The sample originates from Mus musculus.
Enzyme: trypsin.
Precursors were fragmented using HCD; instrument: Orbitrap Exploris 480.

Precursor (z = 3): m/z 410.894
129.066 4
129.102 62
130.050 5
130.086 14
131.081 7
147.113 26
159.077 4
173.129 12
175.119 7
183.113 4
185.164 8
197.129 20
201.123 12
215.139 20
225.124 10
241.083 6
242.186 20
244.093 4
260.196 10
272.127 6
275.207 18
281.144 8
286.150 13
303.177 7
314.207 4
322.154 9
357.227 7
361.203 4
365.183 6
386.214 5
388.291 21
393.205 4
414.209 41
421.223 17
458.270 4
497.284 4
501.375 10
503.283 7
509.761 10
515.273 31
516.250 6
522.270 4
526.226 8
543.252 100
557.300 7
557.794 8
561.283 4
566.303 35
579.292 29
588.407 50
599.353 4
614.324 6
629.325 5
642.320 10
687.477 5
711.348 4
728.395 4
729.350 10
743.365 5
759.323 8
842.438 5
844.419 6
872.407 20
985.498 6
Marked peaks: y1-H2O = 129.102; y1-NH3 = 130.086; y1 = 147.113; a2 = 185.164; y2-H2O = 242.186; y2 = 260.196; y4 = 503.283; y8(2+) = 509.761; y9-H2O(2+) = 557.300; y9-NH3(2+) = 557.794; y9(2+) = 566.303; b5 = 599.353; b6 = 728.395; b7 = 842.438
Best hit: VLRETENELK (99%)
Modifications: none
Calculated mass: 1229.6616 Da
Bond coverage: 7 of 9
Protein match: CD48 antigen (Cd48, P18181)
Position in protein: 110-119
Observed mass: 1229.660 Da
Residues the ladder does not order: R3-T5